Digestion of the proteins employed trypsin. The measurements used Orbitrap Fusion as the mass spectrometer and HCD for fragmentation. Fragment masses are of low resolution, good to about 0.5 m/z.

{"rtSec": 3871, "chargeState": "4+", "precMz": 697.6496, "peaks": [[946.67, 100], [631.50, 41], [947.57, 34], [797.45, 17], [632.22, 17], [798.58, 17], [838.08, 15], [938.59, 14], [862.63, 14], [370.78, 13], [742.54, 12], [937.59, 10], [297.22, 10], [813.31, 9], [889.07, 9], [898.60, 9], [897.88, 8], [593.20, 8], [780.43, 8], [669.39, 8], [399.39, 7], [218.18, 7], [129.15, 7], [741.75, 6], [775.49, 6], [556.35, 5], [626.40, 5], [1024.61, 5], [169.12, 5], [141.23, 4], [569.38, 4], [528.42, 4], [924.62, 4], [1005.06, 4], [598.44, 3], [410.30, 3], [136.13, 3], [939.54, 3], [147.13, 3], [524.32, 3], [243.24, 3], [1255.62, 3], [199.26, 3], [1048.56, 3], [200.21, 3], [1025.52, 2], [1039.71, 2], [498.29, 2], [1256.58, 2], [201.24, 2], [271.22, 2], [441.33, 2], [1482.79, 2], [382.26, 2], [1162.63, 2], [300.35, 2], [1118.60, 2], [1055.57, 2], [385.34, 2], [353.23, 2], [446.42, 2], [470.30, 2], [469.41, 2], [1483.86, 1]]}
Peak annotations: 147.13 y1 +K | 218.18 y2 +A | 1055.57 y9 | 1255.62 y11 +AE | 1482.79 y13 +NI | 862.63 y15++ +QI | 897.88 y16++ +A | 946.67 y17++ +P | 631.50 y17+++ | 1024.61 y19++ +GV | 271.22 b2 +K(+43.01)V | 136.13 b2++ | 441.33 b4 +VA | 556.35 b5 +D | 669.39 b6 +I | 370.78 b7++ +A | 797.45 b8 +G | 399.39 b8++ | 129.15 y1-H2O | 938.59 y8-H2O | 889.07 y16-H2O++ | 937.59 y17-H2O++ | 780.43 b8-NH3 | 1162.63 b22-H2O++ | 813.31 b23-H2O+++ | 243.24 a2 | 1256.58 y11 13C | 1483.86 y13 13C
Best candidate: K(+43.01)VVADIAGVPAQINIAEVRKPELDAK, 55%; alternatively (+43.01)-KVVADIAGVPAQINIAEVRKPELDAK, 30%